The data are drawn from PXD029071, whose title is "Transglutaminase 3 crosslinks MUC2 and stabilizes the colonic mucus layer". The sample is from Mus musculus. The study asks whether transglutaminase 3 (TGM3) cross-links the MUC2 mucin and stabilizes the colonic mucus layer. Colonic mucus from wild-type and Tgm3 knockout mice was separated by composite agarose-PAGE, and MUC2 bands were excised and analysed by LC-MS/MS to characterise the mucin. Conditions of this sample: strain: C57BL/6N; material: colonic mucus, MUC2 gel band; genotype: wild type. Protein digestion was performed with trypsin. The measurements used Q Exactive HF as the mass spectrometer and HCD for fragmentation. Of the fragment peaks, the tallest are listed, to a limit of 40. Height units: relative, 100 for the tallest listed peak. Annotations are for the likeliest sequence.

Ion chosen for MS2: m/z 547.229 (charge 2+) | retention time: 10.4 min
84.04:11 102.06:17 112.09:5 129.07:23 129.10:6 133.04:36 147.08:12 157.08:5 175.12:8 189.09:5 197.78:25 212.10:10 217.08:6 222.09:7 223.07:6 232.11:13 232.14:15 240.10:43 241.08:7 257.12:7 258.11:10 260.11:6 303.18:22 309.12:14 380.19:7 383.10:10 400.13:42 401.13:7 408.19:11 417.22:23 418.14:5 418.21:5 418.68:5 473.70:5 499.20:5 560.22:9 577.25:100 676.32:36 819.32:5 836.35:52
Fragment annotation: 84.04 imm E-H2O, 102.06 a1, 112.09 imm R-NH3, 129.07 internal-AG, 133.04 imm C(cam), 175.12 y1, 232.11 internal-C[+57.0215]V-CO, 232.14 y2, 240.10 b2-H2O, 241.08 b2-NH3, 258.11 b2, 260.11 internal-C[+57.0215]V, 303.18 y3, 400.13 b3-H2O, 417.22 y4, 418.14 b3, 418.68 y7 2+, 499.20 b4-H2O, 560.22 y5-NH3, 577.25 y5, 676.32 y6, 819.32 y7-NH3, 836.35 y7
Candidate: EQC[+57.0215]VC[+57.0215]NAGR (confidence 99%)
Modifications: carbamidomethylation on C3 and carbamidomethylation on C5
Monoisotopic mass: 1092.4441 Da
Matched intensity: 77%
Backbone bonds with an ion: 7 of 8
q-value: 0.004
Protein: Mucin-2 (Muc2, Q80Z19)
Residues: 369-377
Neutral mass: 1092.443 Da
Termini: one end was not made by the enzyme